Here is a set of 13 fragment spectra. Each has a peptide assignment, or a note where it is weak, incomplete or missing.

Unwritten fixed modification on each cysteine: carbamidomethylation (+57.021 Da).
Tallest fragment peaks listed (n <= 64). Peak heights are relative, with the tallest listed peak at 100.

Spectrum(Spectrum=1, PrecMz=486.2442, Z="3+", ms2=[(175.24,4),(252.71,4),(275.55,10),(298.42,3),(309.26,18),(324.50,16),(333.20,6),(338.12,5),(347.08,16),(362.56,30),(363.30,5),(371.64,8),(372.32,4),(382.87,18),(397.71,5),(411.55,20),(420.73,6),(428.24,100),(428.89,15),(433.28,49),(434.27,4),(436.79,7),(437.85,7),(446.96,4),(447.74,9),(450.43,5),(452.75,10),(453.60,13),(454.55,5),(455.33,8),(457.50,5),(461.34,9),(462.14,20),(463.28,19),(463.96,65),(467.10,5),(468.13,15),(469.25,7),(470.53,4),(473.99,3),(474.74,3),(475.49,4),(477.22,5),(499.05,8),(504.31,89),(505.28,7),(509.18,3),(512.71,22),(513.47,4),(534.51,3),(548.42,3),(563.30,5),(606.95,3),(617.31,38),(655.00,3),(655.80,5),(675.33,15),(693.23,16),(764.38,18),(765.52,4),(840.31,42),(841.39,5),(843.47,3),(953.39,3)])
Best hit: KVS(+79.97)NPSFIAAQSK [very strong]
Chemical formula: C61H102N17O22P
Precursor error: -1.0 ppm
Residues whose order the peaks leave open: K1-N4, P5-S6, Q11-K13
Interpreted peaks: 433.28: y4, 504.31: y5, 617.31: y6, 309.26: y6 2+, 764.38: y7, 382.87: y7 2+, 474.74: y9 2+, 509.18: b4, 693.23: b6, 347.08: b6 2+, 840.31: b7, 420.73: b7 2+, 953.39: b8, 477.22: b8 2+, 512.71: b9 2+, 548.42: b10 2+, 675.33: b6-H2O, 298.42: b6-H3PO4 2+, 371.64: b7-H3PO4 2+, 411.55: b7-H2O 2+, 428.24: b8-H3PO4 2+, 468.13: b8-H2O 2+, 463.96: b9-H3PO4 2+, 563.30: b11-H3PO4 2+, 453.60: p-H3PO4 3+, 434.27: y4 iso1, 505.28: y5 iso1, 765.52: y7 iso1, 841.39: b7 iso1

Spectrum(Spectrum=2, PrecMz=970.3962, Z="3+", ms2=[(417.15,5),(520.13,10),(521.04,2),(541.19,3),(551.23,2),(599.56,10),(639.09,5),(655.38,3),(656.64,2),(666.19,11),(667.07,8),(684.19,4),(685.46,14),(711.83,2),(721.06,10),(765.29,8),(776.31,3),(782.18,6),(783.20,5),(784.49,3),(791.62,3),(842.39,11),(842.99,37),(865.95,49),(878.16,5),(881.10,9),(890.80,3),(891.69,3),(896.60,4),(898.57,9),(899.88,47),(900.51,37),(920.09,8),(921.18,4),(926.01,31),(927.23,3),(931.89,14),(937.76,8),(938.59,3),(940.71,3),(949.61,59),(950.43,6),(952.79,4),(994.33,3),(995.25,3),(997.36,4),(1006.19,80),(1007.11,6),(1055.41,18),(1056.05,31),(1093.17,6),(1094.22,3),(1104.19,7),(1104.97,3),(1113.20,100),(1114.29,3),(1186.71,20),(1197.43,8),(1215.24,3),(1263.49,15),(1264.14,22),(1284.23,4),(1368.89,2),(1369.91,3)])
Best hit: ESS(+79.97)PGFDVLVDNEAGDSEYYHVEDR [moderate]; or ES(+79.97)SPGFDVLVDNEAGDSEYYHVEDR [very weak]
Positional isomers that this scan does not fully resolve.
Interpreted peaks for the first candidate: 655.38: y5, 599.56: y9 2+, 721.06: y12 2+, 842.39: y14 2+, 899.88: y15 2+, 949.61: y16 2+, 1006.19: y17 2+, 1055.41: y18 2+, 1113.20: y19 2+, 1186.71: y20 2+, 1215.24: y21 2+, 1263.49: y22 2+, 898.57: y23 3+, 900.51: b17 2+, 865.95: y23-H3PO4 3+, 520.13: b5-H2O, 782.18: b7-H2O, 994.33: b9-H2O, 685.46: y11 2+ or b6, 937.76: p-H3PO4 3+, 521.04: b5-H2O iso1

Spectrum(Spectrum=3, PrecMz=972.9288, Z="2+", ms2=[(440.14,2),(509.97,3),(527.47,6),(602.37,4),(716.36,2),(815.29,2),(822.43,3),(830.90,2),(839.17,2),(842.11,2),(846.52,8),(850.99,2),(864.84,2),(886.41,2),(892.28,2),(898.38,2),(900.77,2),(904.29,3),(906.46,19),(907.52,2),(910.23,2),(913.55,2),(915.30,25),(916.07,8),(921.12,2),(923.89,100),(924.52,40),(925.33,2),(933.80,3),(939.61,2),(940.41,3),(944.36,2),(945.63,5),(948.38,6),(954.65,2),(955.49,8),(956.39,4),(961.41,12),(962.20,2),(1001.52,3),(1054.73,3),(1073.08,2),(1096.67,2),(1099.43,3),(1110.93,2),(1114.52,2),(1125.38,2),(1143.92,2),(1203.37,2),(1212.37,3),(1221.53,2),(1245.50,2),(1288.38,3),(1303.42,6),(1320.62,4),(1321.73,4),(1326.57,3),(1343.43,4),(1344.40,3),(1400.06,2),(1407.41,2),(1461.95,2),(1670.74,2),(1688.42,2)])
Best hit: KQNSS(+79.97)PFDDLMGNNLGK [weak]; or KQNS(+79.97)SPFDDLMGNNLGK [weak]
Positional isomers that this scan does not fully resolve.
Interpreted peaks for the first candidate: 602.37: y6, 846.52: y8, 961.41: y9, 1320.62: y12, 1099.43: b9, 1212.37: b10, 1343.43: b11, 944.36: y9-NH3, 440.14: b4-H2O, 886.41: b8-H3PO4, 1001.52: b9-H3PO4, 1114.52: b10-H3PO4, 1245.50: b11-H3PO4, 1326.57: b11-NH3, 822.43: b15-H3PO4 2+, 850.99: b16-H3PO4 2+, 923.89: p-H3PO4 2+, 1321.73: y12 iso1, 1344.40: b11 iso1

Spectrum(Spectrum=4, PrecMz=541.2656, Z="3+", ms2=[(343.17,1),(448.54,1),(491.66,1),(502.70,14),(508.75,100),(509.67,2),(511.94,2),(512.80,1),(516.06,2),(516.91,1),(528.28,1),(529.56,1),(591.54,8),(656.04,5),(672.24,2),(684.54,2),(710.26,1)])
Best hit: S(+79.97)SGEISPEREPLIK [weak]; or SS(+79.97)GEISPEREPLIK [weak]
Positional isomers that this scan does not fully resolve.
Interpreted peaks for the first candidate: 591.54: y10 2+, 656.04: y11 2+, 508.75: p-H3PO4 3+

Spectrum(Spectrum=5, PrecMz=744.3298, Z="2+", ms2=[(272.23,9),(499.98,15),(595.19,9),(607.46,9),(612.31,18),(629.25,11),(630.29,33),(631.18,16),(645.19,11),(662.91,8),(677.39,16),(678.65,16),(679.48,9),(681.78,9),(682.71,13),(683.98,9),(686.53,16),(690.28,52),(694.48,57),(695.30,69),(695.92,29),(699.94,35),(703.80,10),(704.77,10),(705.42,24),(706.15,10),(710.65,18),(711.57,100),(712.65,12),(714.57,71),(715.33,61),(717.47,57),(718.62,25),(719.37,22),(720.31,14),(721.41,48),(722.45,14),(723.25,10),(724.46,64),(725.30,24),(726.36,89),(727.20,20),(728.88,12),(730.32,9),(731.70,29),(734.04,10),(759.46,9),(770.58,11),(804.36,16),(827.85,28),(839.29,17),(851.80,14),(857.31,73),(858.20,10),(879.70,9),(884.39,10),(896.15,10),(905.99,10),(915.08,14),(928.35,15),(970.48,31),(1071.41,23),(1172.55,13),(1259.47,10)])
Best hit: DLSTTLS(+79.97)PTSEEK [strong]
Chemical formula: C58H99N14O29P
Precursor error: +0.7 ppm
Residues whose order the peaks leave open: D1-L2, P8-K13
Interpreted peaks: 690.28: y6, 857.31: y7, 970.48: y8, 1071.41: y9, 1172.55: y10, 1259.47: y11, 630.29: y11 2+, 759.46: y7-H3PO4, 839.29: y7-H2O, 695.30: p-H3PO4 2+, 858.20: y7 iso1

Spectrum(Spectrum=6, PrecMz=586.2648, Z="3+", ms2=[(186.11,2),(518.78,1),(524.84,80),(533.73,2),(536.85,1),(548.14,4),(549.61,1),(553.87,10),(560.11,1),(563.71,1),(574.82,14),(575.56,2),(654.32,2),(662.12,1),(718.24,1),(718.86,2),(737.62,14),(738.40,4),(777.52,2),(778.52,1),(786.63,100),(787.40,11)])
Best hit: GQPS(+79.97)PNREDFNFLR [strong]
Chemical formula: C73H110N23O26P
Precursor error: -0.2 ppm
Residues whose order the peaks leave open: G1-Q2, P3-S4, P5-R14
Interpreted peaks: 654.32: y10 2+, 786.63: y12 2+, 524.84: y12 3+, 186.11: b2, 737.62: y12-H3PO4 2+ or y11 2+, 553.87: p-H3PO4 3+

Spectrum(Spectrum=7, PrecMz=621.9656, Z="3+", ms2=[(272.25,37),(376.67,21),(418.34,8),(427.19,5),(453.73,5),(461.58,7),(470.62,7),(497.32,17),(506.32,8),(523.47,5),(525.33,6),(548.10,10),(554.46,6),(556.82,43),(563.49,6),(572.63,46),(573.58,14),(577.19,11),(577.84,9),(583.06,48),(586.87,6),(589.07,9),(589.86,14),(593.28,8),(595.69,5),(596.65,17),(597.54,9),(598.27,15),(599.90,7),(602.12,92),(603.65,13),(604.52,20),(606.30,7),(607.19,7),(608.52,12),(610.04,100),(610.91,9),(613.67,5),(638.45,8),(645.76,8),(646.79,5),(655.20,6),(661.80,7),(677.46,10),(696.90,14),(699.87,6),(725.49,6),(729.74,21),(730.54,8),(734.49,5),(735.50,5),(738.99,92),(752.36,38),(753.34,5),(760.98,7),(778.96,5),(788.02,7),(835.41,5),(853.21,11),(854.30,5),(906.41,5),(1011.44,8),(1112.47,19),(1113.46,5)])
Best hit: VPEAQITNSATPTTT(+79.97)PR [moderate]; or VPEAQITNSATPT(+79.97)TTPR [very weak]; or VPEAQITNSATPTT(+79.97)TPR [very weak]
Positional isomers that this scan does not fully resolve.
Interpreted peaks for the first candidate: 272.25: y2, 655.20: y5, 752.36: y6, 376.67: y6 2+, 613.67: y11 2+, 525.33: b5, 738.99: b7, 470.62: b9 2+, 1112.47: b11, 556.82: b11 2+, 497.32: b10-H2O 2+ or y9-H2O 2+, 853.21: y7 or b8, 753.34: y6 iso1, 1113.46: b11 iso1

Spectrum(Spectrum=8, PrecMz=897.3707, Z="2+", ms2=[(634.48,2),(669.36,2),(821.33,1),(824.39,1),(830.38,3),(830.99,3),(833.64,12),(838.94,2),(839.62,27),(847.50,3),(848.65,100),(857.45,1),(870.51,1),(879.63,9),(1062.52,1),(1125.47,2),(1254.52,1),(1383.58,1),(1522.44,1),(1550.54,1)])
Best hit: RSS(+79.97)EESTSSESGAFPR [weak]; or RS(+79.97)SEESTSSESGAFPR [very weak]
Positional isomers that this scan does not fully resolve.
Interpreted peaks for the first candidate: 634.48: y6, 1125.47: y11, 1062.52: b10-H3PO4, 848.65: p-H3PO4 2+

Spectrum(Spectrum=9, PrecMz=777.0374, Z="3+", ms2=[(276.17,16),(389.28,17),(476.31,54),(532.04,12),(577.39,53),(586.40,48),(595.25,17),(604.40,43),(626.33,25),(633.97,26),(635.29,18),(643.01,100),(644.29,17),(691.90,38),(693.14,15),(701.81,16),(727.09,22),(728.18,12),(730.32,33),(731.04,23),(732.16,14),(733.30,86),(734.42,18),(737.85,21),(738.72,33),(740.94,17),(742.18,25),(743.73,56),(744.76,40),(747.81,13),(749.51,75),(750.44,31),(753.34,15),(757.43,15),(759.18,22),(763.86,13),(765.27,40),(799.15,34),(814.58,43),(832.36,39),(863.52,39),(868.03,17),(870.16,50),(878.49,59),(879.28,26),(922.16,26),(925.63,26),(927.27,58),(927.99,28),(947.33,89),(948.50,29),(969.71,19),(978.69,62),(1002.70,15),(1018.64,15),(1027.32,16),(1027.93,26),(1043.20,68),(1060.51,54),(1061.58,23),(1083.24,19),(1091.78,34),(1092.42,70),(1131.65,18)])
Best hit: KAS(+79.97)IDFGAGPSSALDVEQSLEK [very strong]
Chemical formula: C97H158N25O39P
Precursor error: +0.7 ppm
Residues whose order the peaks leave open: K1-I4, G7-A8, P10-S12
Interpreted peaks: 276.17: y2, 389.28: y3, 476.31: y4, 604.40: y5, 733.30: y6, 832.36: y7, 947.33: y8, 1060.51: y9, 1131.65: y10, 701.81: y13 2+, 730.32: y14 2+, 868.03: y17 2+, 925.63: y18 2+, 595.25: b5, 742.18: b6, 870.16: b8, 635.29: b13 2+, 691.90: b14 2+, 749.51: b15 2+, 863.52: b17 2+, 1027.93: b20 2+, 1091.78: b21 2+, 586.40: b13-H3PO4 2+, 626.33: b13-H2O 2+, 643.01: b14-H3PO4 2+, 814.58: b17-H3PO4 2+, 878.49: b18-H3PO4 2+, 922.16: b19-H3PO4 2+, 978.69: b20-H3PO4 2+, 1018.64: b20-H2O 2+, 1043.20: b21-H3PO4 2+, 644.29: b6-H3PO4 or y12-H2O 2+, 799.15: b16 2+ or b7, 927.27: b9 or b18 2+, 734.42: y6 iso1, 948.50: y8 iso1, 1061.58: y9 iso1

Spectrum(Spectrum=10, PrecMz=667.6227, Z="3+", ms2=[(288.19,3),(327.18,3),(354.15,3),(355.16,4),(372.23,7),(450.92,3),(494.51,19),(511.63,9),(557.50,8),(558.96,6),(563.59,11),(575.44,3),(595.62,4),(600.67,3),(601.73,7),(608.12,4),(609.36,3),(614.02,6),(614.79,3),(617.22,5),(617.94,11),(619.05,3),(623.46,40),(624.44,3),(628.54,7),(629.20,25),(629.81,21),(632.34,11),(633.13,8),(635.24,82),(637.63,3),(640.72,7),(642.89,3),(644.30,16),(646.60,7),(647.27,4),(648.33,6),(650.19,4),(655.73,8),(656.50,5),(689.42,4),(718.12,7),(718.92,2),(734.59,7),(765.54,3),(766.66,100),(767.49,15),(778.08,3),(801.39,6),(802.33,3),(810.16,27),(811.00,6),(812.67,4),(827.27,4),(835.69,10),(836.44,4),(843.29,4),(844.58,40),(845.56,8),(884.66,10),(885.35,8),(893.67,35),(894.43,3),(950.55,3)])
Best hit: TNS(+79.97)SPGNFESPLDRPM(+15.99)R [moderate]; or TNSS(+79.97)PGNFESPLDRPM(+15.99)R [very weak]
Positional isomers that this scan does not fully resolve.
Interpreted peaks for the first candidate: 575.44: y4, 494.51: y8 2+, 558.96: y9 2+, 632.34: y10 2+, 689.42: y11 2+, 766.66: y13 2+, 511.63: y13 3+, 810.16: y14 2+, 893.67: y15 2+, 950.55: y16 2+, 885.35: b8, 623.46: y10-H2O 2+, 844.58: y15-H3PO4 2+, 372.23: b4-H3PO4, 355.16: a3, 635.24: p-H3PO4 3+

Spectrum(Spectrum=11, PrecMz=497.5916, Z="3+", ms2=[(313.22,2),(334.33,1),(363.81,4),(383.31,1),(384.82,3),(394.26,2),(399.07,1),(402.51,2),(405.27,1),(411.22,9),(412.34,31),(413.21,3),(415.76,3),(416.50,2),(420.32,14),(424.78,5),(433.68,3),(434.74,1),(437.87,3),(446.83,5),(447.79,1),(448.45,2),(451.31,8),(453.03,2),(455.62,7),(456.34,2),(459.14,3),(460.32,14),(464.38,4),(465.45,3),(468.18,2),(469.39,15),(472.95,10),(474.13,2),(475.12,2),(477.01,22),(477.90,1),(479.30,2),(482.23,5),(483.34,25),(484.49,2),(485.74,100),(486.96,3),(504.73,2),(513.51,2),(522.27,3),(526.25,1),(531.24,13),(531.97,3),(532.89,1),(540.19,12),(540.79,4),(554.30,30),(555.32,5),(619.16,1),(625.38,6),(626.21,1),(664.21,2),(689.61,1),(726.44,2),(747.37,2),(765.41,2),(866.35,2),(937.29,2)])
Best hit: IKS(+79.97)PSATTAAAPPAK [weak]; or IKSPS(+79.97)ATTAAAPPAK [very weak]
Positional isomers that this scan does not fully resolve.
Interpreted peaks for the first candidate: 412.34: y4, 483.34: y5, 554.30: y6, 313.22: y7 2+, 363.81: y8 2+, 866.35: b8, 433.68: b8 2+, 469.39: b9 2+, 504.73: b10 2+, 384.82: b8-H3PO4 2+, 420.32: b9-H3PO4 2+, 531.24: b11-H2O 2+, 460.32: b9-H2O 2+ or y14 3+, 540.19: b11 2+ or b12-H3PO4 2+, 413.21: y4 iso1, 484.49: y5 iso1, 555.32: y6 iso1

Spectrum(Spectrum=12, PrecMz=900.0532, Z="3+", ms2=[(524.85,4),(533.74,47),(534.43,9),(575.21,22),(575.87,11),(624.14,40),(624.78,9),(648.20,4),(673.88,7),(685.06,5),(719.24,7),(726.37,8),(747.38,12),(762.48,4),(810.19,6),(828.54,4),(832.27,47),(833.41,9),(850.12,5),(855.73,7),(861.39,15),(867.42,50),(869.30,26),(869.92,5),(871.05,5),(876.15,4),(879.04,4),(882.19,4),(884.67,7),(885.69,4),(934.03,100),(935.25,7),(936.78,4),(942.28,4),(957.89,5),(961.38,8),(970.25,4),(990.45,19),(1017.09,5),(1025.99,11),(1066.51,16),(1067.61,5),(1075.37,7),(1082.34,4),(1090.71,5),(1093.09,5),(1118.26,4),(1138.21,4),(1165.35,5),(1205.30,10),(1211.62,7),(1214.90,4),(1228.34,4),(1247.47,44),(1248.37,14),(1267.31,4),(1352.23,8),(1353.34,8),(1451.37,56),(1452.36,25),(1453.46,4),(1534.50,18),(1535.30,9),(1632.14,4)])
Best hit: FEELEAIEDEFVT(+79.97)PPSS(+79.97)PTSSVK [weak]; or FEELEAIEDEFVT(+79.97)PPSSPTSS(+79.97)VK [very weak]; or FEELEAIEDEFVT(+79.97)PPSSPTS(+79.97)SVK [very weak]; or FEELEAIEDEFVT(+79.97)PPS(+79.97)SPTSSVK [very weak]
Positional isomers that this scan does not fully resolve.
Interpreted peaks for the first candidate: 1066.51: y10, 533.74: y10 2+, 1247.47: y11, 624.14: y11 2+, 673.88: y12 2+, 747.38: y13 2+, 869.30: y15 2+, 934.03: y16 2+, 990.45: y17 2+, 1025.99: y18 2+, 1211.62: y21 2+, 648.20: b5, 719.24: b6, 832.27: b7, 961.38: b8, 1205.30: b10, 1451.37: b12, 726.37: b12 2+, 575.21: y11-H3PO4 2+, 1534.50: b13-H3PO4, 867.42: p-H3PO4 3+, 833.41: b7 iso1, 1067.61: y10 iso1, 1248.37: y11 iso1, 1452.36: b12 iso1, 1535.30: b13-H3PO4 iso1

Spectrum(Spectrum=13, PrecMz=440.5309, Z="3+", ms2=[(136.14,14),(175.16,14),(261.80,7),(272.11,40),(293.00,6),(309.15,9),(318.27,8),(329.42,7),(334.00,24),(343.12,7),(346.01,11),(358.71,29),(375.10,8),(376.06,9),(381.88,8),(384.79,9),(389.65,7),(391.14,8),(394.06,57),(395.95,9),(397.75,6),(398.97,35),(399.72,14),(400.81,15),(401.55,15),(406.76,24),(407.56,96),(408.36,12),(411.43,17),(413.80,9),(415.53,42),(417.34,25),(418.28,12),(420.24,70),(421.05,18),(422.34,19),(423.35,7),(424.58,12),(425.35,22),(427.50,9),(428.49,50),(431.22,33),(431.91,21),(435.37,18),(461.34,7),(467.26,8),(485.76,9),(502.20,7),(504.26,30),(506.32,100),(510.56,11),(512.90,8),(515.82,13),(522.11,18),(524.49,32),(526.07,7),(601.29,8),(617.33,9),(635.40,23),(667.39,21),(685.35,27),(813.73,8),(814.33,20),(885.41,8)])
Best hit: RS(+79.97)PTYEAYPR [very strong]
Chemical formula: C55H83N16O20P
Precursor error: +0.1 ppm
Residues whose order the peaks leave open: R1-T4
Interpreted peaks: 175.16: y1, 272.11: y2, 435.37: y3, 506.32: y4, 635.40: y5, 318.27: y5 2+, 522.11: b4, 261.80: b4 2+, 685.35: b5, 343.12: b5 2+, 814.33: b6, 885.41: b7, 417.34: y3-H2O, 504.26: b4-H2O, 358.71: b6-H3PO4 2+, 394.06: b7-H3PO4 2+, 515.82: b8-H2O 2+, 524.49: b9-H3PO4 2+ or b8 2+, 136.14: immonium Y

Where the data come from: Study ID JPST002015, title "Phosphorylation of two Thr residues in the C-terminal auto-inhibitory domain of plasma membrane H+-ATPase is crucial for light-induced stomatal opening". The sample analysed here came from Arabidopsis thaliana. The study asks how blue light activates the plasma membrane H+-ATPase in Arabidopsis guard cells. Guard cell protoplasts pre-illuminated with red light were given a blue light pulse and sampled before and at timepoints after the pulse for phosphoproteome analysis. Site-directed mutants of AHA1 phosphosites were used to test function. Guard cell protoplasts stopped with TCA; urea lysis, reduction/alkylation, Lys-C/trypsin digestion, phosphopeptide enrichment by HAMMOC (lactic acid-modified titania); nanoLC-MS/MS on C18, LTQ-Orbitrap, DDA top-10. Digestion: trypsin. Analysis was carried out on LTQ Orbitrap. Low-resolution MS/MS; allow 0.5 m/z on fragment masses.